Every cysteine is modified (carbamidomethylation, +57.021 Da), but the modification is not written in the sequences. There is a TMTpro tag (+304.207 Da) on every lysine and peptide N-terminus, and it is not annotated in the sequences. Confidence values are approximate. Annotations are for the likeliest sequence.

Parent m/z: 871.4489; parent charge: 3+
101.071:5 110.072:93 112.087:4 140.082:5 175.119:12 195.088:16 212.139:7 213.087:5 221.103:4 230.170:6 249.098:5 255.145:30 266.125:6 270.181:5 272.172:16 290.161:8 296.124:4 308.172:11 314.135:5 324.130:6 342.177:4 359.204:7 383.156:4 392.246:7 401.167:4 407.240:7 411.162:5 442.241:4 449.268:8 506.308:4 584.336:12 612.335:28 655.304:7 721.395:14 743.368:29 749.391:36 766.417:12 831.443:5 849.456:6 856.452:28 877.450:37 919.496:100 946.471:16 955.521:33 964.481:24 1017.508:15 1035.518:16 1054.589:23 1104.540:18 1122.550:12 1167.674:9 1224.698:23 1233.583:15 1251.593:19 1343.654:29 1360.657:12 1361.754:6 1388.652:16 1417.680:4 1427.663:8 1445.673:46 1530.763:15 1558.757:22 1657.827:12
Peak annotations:
175.119  y1
272.172  y2
359.204  y3
743.368  y7
856.452  y8
955.521  y9
1054.589  y10
1167.674  y11
584.336  y11++
1224.698  y12
1361.754  y13
392.246  b1
449.268  b2
612.335  b3
749.391  b4
877.450  b5
964.481  b6
1035.518  b7
1122.550  b8
1251.593  b9
1388.652  b10
1445.673  b11
1558.757  b12
1657.827  b13
255.145  y2-NH3
342.177  y3-NH3
442.241  y4-H2O
655.304  y6-NH3
946.471  b6-H2O
1017.508  b7-H2O
1104.540  b8-H2O
1233.583  b9-H2O
1427.663  b11-H2O
721.395  a4
849.456  a5
1360.657  a10
1417.680  a11
1530.763  a12
195.088  internal-HG
213.087  internal-PD
266.125  internal-HQ
270.181  internal-GLV
296.124  internal-PDT-H2O
308.172  internal-HGL
314.135  internal-PDT
324.130  internal-EHG
401.167  internal-PDTS
407.240  internal-HGLV
411.162  internal-SEHG
101.071  imm(Q)
110.072  imm(H)
112.087  imm(R-NH3)
Sequences that fit:
1. SGYHQSASEHGLVVIAPDTSPR (confident, 99%)
Modified residues: only the fixed ones | Calculated mass: 2611.3315 Da | Mass error: -2.5 ppm | Bonds covered: 18 of 21 | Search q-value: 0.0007 | Protein: S-formylglutathione hydrolase (ESD, P10768) | Protein positions: 65-86 | Organism: Homo sapiens | Residues the ladder does not order: A16-T19

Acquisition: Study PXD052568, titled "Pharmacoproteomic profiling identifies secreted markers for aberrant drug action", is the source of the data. Sample species: Homo sapiens. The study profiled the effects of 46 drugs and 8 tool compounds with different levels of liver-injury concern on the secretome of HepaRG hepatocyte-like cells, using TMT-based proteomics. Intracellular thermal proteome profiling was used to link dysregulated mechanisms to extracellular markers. Recorded for this sample: strain: HepaRG. The proteins underwent trypsin digestion.